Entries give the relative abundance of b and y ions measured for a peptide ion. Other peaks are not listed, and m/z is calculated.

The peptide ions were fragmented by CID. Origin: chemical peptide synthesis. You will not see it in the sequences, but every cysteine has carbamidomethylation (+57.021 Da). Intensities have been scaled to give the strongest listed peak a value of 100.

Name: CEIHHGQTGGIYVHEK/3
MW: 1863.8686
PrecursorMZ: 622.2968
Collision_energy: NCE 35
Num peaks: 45
207.111 2 y3++
270.615 4 b4++
276.155 12 y2
290.081 14 b2
338.177 10 y5++
339.145 6 b5++
367.656 9 b6++
394.719 9 y6++
403.165 12 b3
413.214 20 y3
423.229 21 y7++
431.685 87 b7++
451.740 14 y8++
482.209 30 b8++
502.264 47 y9++
510.719 23 b9++
512.283 27 y4
539.230 52 b10++
540.224 42 b4
566.293 25 y10++
594.804 28 y11++
595.772 83 b11++
663.333 53 y12++
675.346 83 y5
677.282 38 b5
677.304 38 b12++
726.838 10 b13++
731.863 34 y13++
734.304 15 b6
788.405 100 y14++
788.430 100 y6
795.368 39 b14++
845.452 48 y7
859.889 17 b15++
862.362 16 b7
902.473 53 y8
1003.521 36 y9
1020.432 1 b9
1077.453 8 b10
1131.579 3 y10
1188.601 6 y11
1190.537 1 b11
1325.660 1 y12
1353.600 1 b12
1452.669 3 b13

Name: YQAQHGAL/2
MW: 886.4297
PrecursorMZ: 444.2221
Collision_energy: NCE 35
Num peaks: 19
132.102 3 y1
199.113 1 y4++
203.139 1 y2
260.160 1 y3
263.143 1 y5++
292.129 49 b2
314.646 3 b5++
343.156 4 b6++
362.690 2 y7++
363.166 7 b3
378.675 31 b7++
397.219 10 y4
491.225 1 b4
525.278 5 y5
596.315 100 y6
628.284 4 b5
685.305 4 b6
724.374 5 y7
756.342 18 b7

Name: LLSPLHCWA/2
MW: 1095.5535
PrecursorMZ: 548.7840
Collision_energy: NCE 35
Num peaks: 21
227.175 13 b2
276.134 1 y2
287.116 7 y4++
314.207 10 b3
331.205 1 b6++
392.184 2 y6++
411.221 4 b7++
411.260 4 b4
435.700 18 y7++
436.165 9 y3
492.242 21 y8++
504.260 100 b8++
524.344 5 b5
573.224 3 y4
661.403 3 b6
686.308 3 y5
783.361 18 y6
821.434 2 b7
870.393 44 y7
983.477 1 y8
1007.513 1 b8

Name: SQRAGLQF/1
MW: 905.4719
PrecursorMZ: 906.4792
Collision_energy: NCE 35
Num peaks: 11
294.145 3 y2
372.199 28 b3
407.229 1 y3
443.236 7 b4
464.250 2 y4
500.258 5 b5
535.287 6 y5
613.342 29 b6
691.389 24 y6
741.400 100 b7
819.447 6 y7

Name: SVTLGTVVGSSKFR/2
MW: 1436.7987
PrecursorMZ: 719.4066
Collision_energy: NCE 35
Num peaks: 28
288.155 9 b3
322.187 5 y2
401.239 1 b4
440.256 6 y8++
450.282 5 y3
458.261 3 b5
490.780 5 y9++
519.291 12 y10++
537.314 10 y4
559.309 4 b6
575.833 26 y11++
624.346 18 y5
626.356 93 y12++
632.351 1 b13++
658.377 4 b7
681.368 89 y6
757.445 3 b8
780.436 100 y7
814.467 1 b9
879.505 34 y8
901.499 1 b10
980.552 25 y9
988.531 1 b11
1037.574 68 y10
1116.626 2 b12
1150.658 11 y11
1251.706 10 y12
1263.694 6 b13